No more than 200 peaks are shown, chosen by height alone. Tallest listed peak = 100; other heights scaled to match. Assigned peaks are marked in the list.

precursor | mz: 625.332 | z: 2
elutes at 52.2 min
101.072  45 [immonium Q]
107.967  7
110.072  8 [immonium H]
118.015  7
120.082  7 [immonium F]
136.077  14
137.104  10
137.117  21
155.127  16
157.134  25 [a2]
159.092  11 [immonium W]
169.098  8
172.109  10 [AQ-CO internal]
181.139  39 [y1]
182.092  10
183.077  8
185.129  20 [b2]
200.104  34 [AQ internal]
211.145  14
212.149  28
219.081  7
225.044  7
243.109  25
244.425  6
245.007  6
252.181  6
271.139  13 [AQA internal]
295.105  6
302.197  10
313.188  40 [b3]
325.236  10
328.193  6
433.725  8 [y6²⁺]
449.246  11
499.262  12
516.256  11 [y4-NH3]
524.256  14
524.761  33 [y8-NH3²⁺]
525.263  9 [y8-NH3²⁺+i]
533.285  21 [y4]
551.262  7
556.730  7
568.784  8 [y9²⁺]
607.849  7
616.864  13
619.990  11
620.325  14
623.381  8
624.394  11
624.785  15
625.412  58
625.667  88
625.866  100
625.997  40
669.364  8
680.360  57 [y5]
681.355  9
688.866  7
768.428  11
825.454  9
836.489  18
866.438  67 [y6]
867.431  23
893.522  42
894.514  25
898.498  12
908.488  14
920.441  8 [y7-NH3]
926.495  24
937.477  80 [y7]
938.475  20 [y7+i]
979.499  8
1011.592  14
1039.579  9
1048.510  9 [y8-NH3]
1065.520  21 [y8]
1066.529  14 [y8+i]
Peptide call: LAQAWFNTHR(+6.02) [99%]
PTMs: a heavy SILAC label on R10
Monoisotopic mass: 1248.6459 Da
Bond coverage: 7 of 9
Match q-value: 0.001
Source protein: PAT complex subunit CCDC47 (CCDC47, Q96A33)

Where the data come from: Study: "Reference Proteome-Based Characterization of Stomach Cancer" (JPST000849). The sample material stems from Homo sapiens. Experimental condition: strain: SNU-1; material: cells; health: stomach cancer; fraction: fraction 7. Proteolytic enzyme: trypsin. Acquisition details: instrument Q Exactive, fragmentation HCD.